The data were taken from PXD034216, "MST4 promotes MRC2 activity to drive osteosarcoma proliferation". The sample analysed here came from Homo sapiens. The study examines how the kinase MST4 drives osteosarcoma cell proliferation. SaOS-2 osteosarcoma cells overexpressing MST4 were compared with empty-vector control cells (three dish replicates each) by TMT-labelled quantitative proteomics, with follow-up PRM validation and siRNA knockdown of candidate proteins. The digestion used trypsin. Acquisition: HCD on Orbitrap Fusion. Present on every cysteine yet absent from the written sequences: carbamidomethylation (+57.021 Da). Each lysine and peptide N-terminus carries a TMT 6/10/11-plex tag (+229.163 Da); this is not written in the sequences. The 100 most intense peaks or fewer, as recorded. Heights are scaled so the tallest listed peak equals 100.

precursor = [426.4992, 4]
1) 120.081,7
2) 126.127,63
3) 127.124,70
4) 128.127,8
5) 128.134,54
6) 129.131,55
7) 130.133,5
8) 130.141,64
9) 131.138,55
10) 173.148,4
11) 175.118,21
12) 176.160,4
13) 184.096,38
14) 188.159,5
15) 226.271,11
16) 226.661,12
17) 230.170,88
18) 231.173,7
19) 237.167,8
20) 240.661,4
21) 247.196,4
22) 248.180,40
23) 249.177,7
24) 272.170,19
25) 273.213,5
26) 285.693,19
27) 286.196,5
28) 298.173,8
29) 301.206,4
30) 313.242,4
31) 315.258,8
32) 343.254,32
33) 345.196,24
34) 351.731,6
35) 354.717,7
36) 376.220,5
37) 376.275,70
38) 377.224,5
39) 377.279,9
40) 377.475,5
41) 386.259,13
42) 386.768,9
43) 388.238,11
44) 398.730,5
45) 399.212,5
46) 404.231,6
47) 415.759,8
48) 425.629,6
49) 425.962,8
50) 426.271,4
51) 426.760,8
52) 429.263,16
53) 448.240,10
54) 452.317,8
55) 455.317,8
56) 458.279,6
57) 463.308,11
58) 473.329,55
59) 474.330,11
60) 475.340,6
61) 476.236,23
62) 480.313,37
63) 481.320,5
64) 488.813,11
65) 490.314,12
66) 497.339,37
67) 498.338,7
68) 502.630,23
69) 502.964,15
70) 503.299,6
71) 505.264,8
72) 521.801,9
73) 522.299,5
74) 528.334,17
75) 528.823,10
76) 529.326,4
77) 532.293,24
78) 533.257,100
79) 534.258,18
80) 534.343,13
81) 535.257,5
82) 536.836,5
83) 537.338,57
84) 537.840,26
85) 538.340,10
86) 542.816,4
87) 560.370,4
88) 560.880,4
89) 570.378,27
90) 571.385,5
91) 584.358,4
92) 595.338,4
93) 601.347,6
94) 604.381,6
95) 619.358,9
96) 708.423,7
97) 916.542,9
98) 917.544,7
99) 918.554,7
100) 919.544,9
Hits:
- DMGPPKENK (99%)
Calculated mass: 1701.9692 Da; Precursor mass error: -0.9 ppm; Protein match: Microtubule-associated protein 4 (MAP4, P27816); Organism: Homo sapiens; Observed mass: 1701.968 Da
Peak assignments: 126.13 tag reporter, 127.12 tag reporter, 128.13 tag reporter, 128.13 tag reporter, 129.13 tag reporter, 130.13 tag reporter, 130.14 tag reporter, 131.14 tag reporter, 230.17 whole tag, 231.17 whole tag 13C, 345.20 b(1), 376.28 y(1), 377.28 y(1) 13C, 448.24 a(2), 476.24 b(2), 488.81 y(4)++, 490.31 y(2), 505.26 a(3), 528.33 y(5)-H2O++, 528.82 y(5)-NH3++, 529.33 y(5)-NH3++ 13C, 533.26 b(3), 534.26 b(3) 13C, 535.26 b(3) 13C2, 537.34 y(5)++, 537.84 y(5)++ 13C, 538.34 y(5)++ 13C2, 542.82 b(6)++, 584.36 internal-PKE, 601.35 y(3)-H2O, 619.36 y(3)